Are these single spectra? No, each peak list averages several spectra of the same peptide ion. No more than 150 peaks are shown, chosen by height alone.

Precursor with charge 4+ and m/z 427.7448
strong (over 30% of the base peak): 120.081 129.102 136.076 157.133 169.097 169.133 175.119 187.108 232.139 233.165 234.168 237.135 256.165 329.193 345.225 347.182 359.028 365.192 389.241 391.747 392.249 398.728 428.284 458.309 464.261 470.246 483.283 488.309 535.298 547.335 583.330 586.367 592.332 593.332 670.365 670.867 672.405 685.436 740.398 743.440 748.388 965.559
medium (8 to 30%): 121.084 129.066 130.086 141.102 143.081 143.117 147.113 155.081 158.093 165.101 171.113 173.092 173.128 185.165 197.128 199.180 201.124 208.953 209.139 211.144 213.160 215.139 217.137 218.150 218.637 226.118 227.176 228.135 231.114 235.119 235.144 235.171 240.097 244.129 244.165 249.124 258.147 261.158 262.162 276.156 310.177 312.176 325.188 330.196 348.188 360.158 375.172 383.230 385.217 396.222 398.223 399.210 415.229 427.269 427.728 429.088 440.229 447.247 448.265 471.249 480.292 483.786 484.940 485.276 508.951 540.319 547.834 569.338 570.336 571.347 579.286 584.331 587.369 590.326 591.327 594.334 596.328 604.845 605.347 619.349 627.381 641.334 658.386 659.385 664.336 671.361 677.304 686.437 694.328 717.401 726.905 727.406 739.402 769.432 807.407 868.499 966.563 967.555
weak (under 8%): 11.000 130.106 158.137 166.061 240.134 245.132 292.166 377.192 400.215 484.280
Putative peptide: IAALMDKPVK(+58.01)LASHR, probability 99%
Bond coverage: 12 of 14; Protein match: Uridine phosphorylase (udp, P12758); Location: 34-48; Organism: Escherichia coli
Identified fragments: 175.119 y1, 312.176 y2, 399.210 y3, 470.246 y4, 583.330 y5, 292.166 y5^2, 769.432 y6, 385.217 y6^2, 868.499 y7, 965.559 y8, 483.283 y8^2, 547.335 y9^2, 604.845 y10^2, 670.365 y11^2, 447.247 y11^3, 726.905 y12^2, 484.940 y12^3, 256.165 b3, 158.093 y1-NH3, 596.328 y10-NH3^2, 157.133 a2, 360.158 internal-LMD, 375.172 internal-MDK, 383.230 internal-PVK(+58.01), 158.137 a2 iso1, 400.215 y3 iso1, 471.249 y4 iso1, 483.786 y8^2 iso1, 484.280 y8^2 iso2, 485.276 y12^3 iso1, 547.834 y9^2 iso1, 584.331 y5 iso1, 605.347 y10^2 iso1, 670.867 y11^2 iso1, 671.361 y11^2 iso2, 727.406 y12^2 iso1, 966.563 y8 iso1, 967.555 y8 iso2

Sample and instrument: Source species: Escherichia coli. Method used for fragmentation: HCD.